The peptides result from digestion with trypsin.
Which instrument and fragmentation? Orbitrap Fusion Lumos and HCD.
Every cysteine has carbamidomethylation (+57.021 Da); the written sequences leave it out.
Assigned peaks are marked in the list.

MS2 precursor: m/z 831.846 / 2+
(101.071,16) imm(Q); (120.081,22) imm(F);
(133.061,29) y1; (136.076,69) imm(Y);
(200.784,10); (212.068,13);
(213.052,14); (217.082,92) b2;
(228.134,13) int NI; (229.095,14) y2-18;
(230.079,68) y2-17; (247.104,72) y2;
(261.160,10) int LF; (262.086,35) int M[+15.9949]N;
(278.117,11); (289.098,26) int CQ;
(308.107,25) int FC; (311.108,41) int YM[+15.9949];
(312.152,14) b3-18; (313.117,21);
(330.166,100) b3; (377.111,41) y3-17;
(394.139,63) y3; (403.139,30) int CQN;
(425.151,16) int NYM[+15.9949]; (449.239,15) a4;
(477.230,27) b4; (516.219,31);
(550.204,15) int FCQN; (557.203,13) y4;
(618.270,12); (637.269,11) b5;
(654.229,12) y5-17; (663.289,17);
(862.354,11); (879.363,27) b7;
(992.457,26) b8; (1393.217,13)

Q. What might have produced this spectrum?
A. TDLFCQNINYM[+15.9949]NN (prob. 0.99)